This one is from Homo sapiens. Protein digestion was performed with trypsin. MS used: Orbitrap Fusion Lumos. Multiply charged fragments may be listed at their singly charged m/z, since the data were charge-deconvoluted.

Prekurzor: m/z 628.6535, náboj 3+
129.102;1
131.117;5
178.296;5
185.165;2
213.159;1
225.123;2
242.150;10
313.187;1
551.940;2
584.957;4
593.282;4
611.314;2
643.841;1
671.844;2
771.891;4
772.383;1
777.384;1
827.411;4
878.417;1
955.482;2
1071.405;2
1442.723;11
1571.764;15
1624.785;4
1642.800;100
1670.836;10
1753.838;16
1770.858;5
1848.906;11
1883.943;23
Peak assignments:
* 129.10 = y1-H2O
* 225.12 = b2-NH3
* 242.15 = b2
* 313.19 = b3
* 777.38 = y13-H2O++
* 1442.72 = y12
* 1571.76 = y13
* 1624.79 = y14-H2O
* 1642.80 = y14
* 1753.84 = y15-NH3
* 1770.86 = y15
* 1883.94 = precursor
Putative IDs:
1) LQAEAEEQKRPAEEQK, fairly high
Modifications: none; Monoisotopic mass: 1882.9385 Da; Error: +0.1 ppm; Backbone bonds with an ion: 4 of 15; Source protein: LIM domain only protein 7 (LMO7, Q8WWI1); Residues: 1363-1378; Organism: Homo sapiens; Residues whose order the peaks leave open: A5-K16